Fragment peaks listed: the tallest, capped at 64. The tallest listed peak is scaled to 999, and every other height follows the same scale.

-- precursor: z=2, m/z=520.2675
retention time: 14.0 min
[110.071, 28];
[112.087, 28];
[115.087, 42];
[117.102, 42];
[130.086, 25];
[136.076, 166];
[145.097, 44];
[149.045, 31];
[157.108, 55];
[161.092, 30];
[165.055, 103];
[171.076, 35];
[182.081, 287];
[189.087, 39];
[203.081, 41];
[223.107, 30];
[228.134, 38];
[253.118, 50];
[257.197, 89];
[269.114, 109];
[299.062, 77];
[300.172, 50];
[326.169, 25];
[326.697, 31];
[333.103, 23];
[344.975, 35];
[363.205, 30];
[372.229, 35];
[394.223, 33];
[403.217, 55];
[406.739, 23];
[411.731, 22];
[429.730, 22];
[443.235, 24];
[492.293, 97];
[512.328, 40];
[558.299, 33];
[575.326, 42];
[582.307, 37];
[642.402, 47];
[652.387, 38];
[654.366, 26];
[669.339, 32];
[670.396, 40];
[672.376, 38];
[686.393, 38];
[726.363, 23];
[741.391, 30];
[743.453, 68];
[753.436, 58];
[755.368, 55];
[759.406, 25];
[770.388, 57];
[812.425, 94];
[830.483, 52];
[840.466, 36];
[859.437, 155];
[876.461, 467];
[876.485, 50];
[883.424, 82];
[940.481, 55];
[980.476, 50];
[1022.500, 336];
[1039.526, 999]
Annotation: y1 +Y 182.08 | y2 +A 253.12 | y7 755.37 | y8 +Q 883.42 | b4 443.24 | b5++ +R 300.17 | b8++ +STA 429.73 | b5-NH3 582.31 | b6-NH3 669.34 | b7-NH3 770.39 | p 1039.53 | immonium R-NH3 112.09 | immonium Y 136.08
Peptide call: RQASRSTAY
ID confidence: secure, 99%
Mods: none
Chemical formula: C42H70N16O15
Precursor mass error: -0.2 ppm
Matched intensity: 38%
Backbone bonds with an ion: 6 of 8
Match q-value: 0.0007
Source protein: Heterogeneous nuclear ribonucleoprotein R (HNRNPR, O43390)
Residues: 423-431
Observed mass: 1038.520 Da
Order not shown by the fragments: A3-S4, S6-T7
Apparently also in the isolation window: VQRKGTTSY, charge 2, m/z 520.28; its peaks: b2 228.13 | y2 269.11 | b4 512.33 | b6 670.40 | y7 812.43 | y8 940.48

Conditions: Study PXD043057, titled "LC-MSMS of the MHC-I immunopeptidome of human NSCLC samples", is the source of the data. The sample analysed here came from Homo sapiens. The workflow contained no protease digestion step. Which instrument? orbitrap.